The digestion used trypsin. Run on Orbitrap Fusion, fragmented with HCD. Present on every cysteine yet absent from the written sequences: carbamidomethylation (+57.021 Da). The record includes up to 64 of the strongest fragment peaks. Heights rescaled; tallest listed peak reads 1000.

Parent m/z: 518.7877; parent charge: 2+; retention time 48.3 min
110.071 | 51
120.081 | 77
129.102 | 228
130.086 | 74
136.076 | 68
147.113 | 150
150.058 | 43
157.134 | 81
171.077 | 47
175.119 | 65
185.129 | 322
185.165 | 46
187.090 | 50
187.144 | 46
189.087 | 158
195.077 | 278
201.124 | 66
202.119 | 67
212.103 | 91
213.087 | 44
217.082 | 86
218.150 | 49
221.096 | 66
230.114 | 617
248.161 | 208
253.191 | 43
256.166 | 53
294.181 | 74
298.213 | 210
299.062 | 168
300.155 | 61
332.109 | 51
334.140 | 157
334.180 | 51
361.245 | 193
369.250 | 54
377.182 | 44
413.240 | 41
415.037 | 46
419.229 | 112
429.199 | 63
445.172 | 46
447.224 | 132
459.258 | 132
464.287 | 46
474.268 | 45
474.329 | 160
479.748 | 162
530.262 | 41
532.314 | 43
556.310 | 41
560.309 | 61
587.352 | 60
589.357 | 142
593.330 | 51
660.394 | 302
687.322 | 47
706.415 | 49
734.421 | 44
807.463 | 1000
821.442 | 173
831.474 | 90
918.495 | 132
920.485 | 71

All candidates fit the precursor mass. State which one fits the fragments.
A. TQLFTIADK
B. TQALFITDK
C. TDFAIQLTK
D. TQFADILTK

Answer: D
Number of matched b and y ions: 3 for A, 3 for B, 4 for C and 9 for D.

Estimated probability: 0.99
Fragment ions: 120.081 = F immonium, 129.102 = y1-H2O, 130.086 = y1-NH3, 147.113 = y1, 202.119 = a2, 212.103 = b2-H2O, 213.087 = b2-NH3, 230.114 = b2, 248.161 = y2, 300.155 = int ADI, 334.140 = int FAD, 361.245 = y3, 377.182 = b3, 413.240 = int ADIL, 447.224 = int FADI, 459.258 = y8-H2O(2+), 474.329 = y4, 589.357 = y5, 660.394 = y6, 807.463 = y7, 918.495 = y8-NH3